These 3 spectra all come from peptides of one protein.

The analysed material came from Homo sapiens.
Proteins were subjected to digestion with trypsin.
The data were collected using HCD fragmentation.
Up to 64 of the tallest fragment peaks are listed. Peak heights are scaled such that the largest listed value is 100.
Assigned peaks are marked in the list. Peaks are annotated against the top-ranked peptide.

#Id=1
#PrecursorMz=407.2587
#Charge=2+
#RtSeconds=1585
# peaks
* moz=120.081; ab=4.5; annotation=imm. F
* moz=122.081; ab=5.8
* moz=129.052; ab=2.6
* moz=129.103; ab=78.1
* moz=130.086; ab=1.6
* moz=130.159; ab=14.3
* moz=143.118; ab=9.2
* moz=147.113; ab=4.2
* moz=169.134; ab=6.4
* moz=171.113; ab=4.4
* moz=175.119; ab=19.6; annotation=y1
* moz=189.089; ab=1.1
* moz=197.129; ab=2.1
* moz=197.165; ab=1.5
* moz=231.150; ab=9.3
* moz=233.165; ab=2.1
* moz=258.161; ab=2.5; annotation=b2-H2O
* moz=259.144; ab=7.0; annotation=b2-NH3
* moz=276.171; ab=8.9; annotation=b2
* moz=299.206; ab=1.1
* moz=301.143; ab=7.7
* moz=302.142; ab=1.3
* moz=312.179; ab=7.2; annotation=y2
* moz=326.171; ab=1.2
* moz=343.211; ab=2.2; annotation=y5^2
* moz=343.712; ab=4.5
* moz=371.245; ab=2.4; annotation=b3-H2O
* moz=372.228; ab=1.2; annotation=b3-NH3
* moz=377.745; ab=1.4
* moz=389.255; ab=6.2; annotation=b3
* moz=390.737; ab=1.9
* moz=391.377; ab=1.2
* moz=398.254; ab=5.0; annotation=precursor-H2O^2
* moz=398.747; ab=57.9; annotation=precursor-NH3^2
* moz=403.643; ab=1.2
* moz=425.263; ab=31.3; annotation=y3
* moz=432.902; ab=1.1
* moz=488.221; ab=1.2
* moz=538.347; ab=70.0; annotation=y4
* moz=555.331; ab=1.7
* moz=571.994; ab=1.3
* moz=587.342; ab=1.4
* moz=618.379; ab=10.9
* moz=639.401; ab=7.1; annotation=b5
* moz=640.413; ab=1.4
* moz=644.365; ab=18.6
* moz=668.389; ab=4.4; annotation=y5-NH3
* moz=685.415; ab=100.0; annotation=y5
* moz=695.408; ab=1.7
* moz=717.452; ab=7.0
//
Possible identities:
1. KFIIHR 99%

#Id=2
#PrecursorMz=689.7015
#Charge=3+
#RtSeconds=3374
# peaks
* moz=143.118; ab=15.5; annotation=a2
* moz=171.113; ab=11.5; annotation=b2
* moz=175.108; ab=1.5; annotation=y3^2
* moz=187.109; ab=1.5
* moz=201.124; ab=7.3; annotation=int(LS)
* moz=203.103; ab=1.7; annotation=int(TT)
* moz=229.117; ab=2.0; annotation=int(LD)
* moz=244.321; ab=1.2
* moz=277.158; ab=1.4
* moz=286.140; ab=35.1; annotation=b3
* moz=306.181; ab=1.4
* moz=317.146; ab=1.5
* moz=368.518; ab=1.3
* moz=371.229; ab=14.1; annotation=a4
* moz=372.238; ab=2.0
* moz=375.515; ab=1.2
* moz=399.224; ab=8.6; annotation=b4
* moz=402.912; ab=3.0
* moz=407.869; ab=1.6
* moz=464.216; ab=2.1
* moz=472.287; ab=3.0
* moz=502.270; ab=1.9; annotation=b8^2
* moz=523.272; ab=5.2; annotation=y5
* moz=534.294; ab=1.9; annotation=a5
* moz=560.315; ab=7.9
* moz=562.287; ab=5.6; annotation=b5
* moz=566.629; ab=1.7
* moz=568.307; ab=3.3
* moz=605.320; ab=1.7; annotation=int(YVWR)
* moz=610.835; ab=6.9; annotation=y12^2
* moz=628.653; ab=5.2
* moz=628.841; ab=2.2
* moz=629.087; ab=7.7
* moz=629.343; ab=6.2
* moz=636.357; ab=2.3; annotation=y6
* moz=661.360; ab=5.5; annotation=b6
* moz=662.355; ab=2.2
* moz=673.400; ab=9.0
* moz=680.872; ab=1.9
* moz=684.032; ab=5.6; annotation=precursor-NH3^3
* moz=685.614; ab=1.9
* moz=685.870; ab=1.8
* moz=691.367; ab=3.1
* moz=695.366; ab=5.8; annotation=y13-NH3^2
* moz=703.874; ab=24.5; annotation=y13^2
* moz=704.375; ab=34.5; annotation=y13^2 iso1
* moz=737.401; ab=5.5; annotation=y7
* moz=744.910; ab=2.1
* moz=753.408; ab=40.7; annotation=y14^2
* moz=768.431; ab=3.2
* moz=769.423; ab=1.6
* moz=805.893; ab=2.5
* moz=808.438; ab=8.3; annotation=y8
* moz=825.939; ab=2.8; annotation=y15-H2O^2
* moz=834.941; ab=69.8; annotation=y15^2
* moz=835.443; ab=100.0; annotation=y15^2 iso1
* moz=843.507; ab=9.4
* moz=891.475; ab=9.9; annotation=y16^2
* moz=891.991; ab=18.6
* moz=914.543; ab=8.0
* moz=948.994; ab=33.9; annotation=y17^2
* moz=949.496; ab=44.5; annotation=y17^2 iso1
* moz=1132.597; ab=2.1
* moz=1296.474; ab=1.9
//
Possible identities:
1. GLDIYVWRGAQATLSSTTK 99%

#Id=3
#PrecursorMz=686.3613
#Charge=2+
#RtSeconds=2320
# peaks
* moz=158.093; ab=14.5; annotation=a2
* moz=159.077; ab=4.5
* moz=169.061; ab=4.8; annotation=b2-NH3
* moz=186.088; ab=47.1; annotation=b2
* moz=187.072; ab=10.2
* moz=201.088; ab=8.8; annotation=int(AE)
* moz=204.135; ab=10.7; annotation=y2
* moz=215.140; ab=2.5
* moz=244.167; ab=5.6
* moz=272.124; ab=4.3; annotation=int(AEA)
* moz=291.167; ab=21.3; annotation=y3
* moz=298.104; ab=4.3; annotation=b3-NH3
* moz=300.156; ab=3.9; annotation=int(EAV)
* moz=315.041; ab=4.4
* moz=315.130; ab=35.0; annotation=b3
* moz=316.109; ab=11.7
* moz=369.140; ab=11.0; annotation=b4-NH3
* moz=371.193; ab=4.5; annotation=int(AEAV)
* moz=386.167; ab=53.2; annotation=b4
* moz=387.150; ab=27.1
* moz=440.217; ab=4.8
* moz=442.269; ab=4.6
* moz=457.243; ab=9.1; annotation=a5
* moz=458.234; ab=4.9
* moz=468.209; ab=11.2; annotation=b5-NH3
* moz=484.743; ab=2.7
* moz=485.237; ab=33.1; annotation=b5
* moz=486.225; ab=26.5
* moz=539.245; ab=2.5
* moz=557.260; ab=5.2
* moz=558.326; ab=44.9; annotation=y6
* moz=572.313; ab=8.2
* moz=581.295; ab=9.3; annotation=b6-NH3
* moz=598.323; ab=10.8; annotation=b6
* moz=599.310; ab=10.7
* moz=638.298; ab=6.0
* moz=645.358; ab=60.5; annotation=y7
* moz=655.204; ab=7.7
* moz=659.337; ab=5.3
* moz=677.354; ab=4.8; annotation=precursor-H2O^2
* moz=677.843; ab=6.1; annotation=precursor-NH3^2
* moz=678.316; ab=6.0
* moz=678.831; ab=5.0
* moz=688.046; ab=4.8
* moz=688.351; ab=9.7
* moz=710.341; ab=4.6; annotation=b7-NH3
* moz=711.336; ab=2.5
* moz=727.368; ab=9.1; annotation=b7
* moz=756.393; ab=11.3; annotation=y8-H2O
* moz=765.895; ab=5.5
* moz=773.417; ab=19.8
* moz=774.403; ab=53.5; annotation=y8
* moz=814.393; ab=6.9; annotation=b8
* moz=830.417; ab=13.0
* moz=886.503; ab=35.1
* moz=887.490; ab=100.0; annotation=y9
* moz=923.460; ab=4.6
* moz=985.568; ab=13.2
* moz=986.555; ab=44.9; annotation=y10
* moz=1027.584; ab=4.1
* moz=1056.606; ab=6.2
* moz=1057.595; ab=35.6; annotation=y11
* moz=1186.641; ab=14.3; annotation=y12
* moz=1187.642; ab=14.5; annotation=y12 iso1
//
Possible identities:
1. NAEAVLQ(deam)SPGLSGK 99%

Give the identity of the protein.
Protein flightless-1 homolog (FLII, Q13045).

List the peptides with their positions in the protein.
GLDIYVWRGAQATLSSTTK (653-671), NAEAVLQSPGLSGK (849-862), KFIIHR (1037-1042).

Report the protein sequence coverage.
They account for 39 of the protein's 1269 residues (3%).